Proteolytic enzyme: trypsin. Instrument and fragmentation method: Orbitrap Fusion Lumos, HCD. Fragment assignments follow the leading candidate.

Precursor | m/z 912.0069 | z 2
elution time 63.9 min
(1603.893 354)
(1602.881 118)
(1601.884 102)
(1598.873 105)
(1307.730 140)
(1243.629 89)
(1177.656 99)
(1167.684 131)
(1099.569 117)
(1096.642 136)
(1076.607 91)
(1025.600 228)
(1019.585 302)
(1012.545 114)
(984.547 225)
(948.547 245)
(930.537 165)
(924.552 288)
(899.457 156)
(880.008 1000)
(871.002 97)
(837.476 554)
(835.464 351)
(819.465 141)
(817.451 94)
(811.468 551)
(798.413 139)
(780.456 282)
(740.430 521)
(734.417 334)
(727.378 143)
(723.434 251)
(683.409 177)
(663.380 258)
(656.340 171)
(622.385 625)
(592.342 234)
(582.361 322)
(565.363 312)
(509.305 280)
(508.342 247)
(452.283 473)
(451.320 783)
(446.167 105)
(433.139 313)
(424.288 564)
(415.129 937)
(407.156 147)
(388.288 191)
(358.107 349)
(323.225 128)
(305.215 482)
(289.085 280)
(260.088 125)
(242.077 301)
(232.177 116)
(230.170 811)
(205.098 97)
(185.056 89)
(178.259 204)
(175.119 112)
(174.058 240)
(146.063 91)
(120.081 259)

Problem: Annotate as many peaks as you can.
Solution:
mz,ion
451.320,y(1) +K(+304.21)
582.361,y(2) +M
683.409,y(3) +T
740.430,y(4) +G
811.468,y(5) +A
924.552,y(6) +L
1025.600,y(7) +T
1096.642,y(8) +A
1167.684,y(9) +A
452.283,b(1) +(+304.21)-F
509.305,b(2) +G
656.340,b(3) +M(+15.99)
727.378,b(4) +A
798.413,b(5) +A
899.457,b(6) +T
1012.545,b(7) +L
1307.730,y(11)-CH4SO
592.342,b(3)-CH4SO
663.380,b(4)-CH4SO
734.417,b(5)-CH4SO
835.464,b(6)-CH4SO
948.547,b(7)-CH4SO
1019.585,b(8)-CH4SO
1076.607,b(9)-CH4SO
1177.656,b(10)-CH4SO
424.288,a(1)
984.547,a(7)
880.008,parent-CH4SO(2+)
120.081,immonium F
305.215,whole tag

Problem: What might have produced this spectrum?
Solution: (+304.21)-FGM(+15.99)AATLAGTMK(+304.21) (prob. 0.99)

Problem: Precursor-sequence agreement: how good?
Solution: Error +0.8 ppm vs. calculated m/z 912.0062.